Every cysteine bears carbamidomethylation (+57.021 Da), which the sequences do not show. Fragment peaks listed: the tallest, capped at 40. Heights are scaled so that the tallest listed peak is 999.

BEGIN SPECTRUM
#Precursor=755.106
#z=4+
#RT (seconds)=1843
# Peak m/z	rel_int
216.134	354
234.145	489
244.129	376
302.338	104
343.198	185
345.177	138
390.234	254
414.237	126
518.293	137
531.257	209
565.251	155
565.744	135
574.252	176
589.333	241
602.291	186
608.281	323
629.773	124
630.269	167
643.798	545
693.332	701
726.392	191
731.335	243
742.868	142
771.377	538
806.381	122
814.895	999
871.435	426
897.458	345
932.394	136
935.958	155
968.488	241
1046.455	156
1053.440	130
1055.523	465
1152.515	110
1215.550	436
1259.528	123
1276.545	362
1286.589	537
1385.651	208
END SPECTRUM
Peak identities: 234.145 [y2 +SK], 390.234 [y4 +GV], 518.293 [y5 +Q], 589.333 [y6 +A], 726.392 [y7 +H], 897.458 [y9 +GN], 968.488 [y10 +A], 1055.523 [y11 +S], 1215.550 [y12 +C], 608.281 [y12^2], 1286.589 [y13 +A], 643.798 [y13^2], 1385.651 [y14 +V], 693.332 [y14^2], 742.868 [y15^2 +V], 771.377 [y16^2 +G], 814.895 [y17^2 +S], 871.435 [y18^2 +I], 935.958 [y19^2 +E], 216.134 [b2 +SK], 345.177 [b3 +E], 531.257 [b4 +W], 602.291 [b5 +A], 731.335 [b6 +E], 1046.455 [b9 +SNN], 574.252 [b10^2 +T], 1276.545 [b11 +E], 806.381 [y17-NH3^2], 565.251 [b10-H2O^2], 565.744 [b10-NH3^2], 1259.528 [b11-NH3], 629.773 [b11-H2O^2], 244.129 [int SGV], 343.198 [int SGVV]
Shortlist:
* SKEWAESNNTEISGVVACSAGNHAQGVSK, 0.99
Mods: only the fixed ones | Elemental formula: C124H197N39O47S | Explained intensity: 93% | Cleavages seen: 22 of 28 | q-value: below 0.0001

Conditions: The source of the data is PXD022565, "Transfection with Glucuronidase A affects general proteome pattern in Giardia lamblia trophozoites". The origin of the sample is Giardia duodenalis assemblage B. Experimental condition: strain: WBC6; material: trophozoites; genotype: wild type (untransfected); medium: modified TYI-S-33. The enzyme used for digestion was trypsin. The spectra come from Q Exactive HF, and fragmentation was by HCD.